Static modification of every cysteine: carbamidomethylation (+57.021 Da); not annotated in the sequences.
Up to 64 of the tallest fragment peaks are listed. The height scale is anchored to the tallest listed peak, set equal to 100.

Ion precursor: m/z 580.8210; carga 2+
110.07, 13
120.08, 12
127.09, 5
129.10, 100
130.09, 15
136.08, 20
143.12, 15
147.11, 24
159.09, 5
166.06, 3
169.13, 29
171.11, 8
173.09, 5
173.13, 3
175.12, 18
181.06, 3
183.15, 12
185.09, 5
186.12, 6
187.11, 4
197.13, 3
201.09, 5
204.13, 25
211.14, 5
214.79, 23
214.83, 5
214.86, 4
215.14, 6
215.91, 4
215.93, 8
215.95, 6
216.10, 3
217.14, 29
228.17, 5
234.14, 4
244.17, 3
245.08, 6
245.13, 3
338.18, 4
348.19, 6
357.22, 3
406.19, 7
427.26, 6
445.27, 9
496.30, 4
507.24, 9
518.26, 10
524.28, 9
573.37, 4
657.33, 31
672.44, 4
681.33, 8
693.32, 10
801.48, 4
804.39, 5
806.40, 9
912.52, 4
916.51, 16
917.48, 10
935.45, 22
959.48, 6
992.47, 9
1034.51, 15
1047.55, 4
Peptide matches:
1. LMDEVKGAGIK	very likely
Formula: C50H89N13O16S; Calculated mass: 1159.6271 Da; Precursor mass error: +0.3 ppm; Backbone bonds with an ion: 7 of 10; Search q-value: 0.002; From protein: Haloacid dehalogenase-like hydrolase domain-containing protein (LOC100823594, A0A2K2D206); Location: 184-194; Observed mass: 1159.627 Da
Peak identities:
ion	m/z
y(1)	147.11
y(5)	445.27
y(6)	573.37
y(7)	672.44
y(8)	801.48
y(9)	916.51
y(10)	1047.55
y(10)^2	524.28
b(2)	245.13
y(1)-18	129.10
y(1)-17	130.09
a(2)	217.14

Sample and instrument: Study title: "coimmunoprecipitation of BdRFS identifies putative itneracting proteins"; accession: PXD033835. Biological source: Brachypodium distachyon. Sample conditions: material: leaf; health: healthy; extract: co-immunoprecipitation eluate, in-gel trypsin digest. The digestion used trypsin. Spectra from Q Exactive HF. Charge deconvolution was applied to those fragments whose charge was readable.